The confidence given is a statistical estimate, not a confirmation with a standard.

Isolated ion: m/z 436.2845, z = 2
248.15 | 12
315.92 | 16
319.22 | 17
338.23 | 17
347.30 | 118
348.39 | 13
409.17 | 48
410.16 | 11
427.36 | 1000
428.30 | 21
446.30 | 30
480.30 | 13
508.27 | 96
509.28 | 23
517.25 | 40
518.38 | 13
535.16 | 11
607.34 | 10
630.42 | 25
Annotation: [(248.15, "y2"), (347.30, "y3"), (446.30, "y4"), (517.25, "y5"), (630.42, "y6"), (409.17, "b4-NH3"), (508.27, "b5-NH3"), (427.36, "precursor-H2O++"), (410.16, "b4-NH3 isotope"), (509.28, "b5-NH3 isotope"), (518.38, "y5 isotope")]
Candidate: QLIAVVTK [99%]
Modifications: none
Elemental formula: C40H74N10O11
Theoretical neutral mass: 870.5539 Da
Mass error: +0.7 ppm
Share of listed intensity explained: 92%

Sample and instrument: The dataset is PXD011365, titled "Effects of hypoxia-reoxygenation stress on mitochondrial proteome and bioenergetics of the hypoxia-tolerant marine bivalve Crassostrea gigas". Species: Magallana gigas. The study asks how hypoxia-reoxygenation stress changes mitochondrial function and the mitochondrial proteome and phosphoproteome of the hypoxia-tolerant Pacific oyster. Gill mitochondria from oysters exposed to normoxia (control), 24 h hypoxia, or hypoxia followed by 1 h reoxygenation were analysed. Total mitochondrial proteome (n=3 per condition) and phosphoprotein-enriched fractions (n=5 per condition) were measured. Sample conditions: material: gill mitochondria; extract: phosphoprotein-enriched mitochondrial proteins. Proteolysis: trypsin. Fragment masses are of low resolution, good to about 0.5 m/z.